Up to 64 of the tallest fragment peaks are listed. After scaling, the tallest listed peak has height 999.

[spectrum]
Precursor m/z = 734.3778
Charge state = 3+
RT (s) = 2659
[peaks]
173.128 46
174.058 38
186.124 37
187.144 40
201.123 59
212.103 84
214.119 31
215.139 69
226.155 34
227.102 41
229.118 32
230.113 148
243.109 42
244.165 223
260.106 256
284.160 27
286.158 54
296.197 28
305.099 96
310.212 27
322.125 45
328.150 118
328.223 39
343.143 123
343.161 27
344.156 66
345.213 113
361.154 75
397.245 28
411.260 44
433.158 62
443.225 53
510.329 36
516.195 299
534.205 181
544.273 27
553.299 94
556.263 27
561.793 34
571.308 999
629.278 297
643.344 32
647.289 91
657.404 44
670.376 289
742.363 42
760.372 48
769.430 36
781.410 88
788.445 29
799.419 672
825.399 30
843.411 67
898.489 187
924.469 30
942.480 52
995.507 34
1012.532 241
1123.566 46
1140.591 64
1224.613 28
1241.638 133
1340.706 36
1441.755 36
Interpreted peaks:
ion	m/z
y5+	571.31
y7+	799.42
b4-H2O+	516.20
b5-H2O+	629.28
y6+	670.38
internal MQ	260.11
y9+	1012.53
y2+	244.17
y8+	898.49
b4+	534.21
internal QT	230.11
y11+	1241.64
internal MQT-H2O	343.14
internal PET	328.15
y3+	345.21
b2+	305.10
y5-H2O+	553.30
b5+	647.29
y7-H2O+	781.41
internal QT-H2O	212.10
internal MQT	361.15
internal TL	215.14
b7-H2O+	843.41
internal TQN	344.16
y10+	1140.59
b3+	433.16
internal TV	201.12
y5++	286.16
internal VTQN	443.23
b8-H2O+	942.48
b6+	760.37
internal TV-CO	173.13
y10-NH3+	1123.57
internal QN	243.11
b6-H2O+	742.36
internal PE	227.10
internal TL-CO	187.14
internal TLL	328.22
b1+	174.06
internal NV-CO	186.12
y12+	1340.71
y13+	1441.76
y2-H2O+	226.16
y10-H2O++	561.79
y9-NH3+	995.51
y4-NH3++	229.12
internal NV	214.12
y11-NH3+	1224.61
internal NVE	343.16
internal TLL-H2O	310.21
Peptide call: (+42.01)-MMQTLLTVTQNVEVPETPK
Estimated confidence: 99%
Next best: nothing close
Modifications: acetylation on the N-terminus; Error: -0.2 ppm; Bond coverage: 16 of 18; From protein: Melanoma-associated antigen D2 (MAGED2, Q9UNF1)

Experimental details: The sample derives from Homo sapiens. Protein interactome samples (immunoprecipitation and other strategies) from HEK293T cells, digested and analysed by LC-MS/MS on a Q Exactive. Sample conditions: strain: HEK293T; material: cells; treatment: MAGED2 wild type bait; genotype: MAGED2 wild type. Fragmentation used: HCD.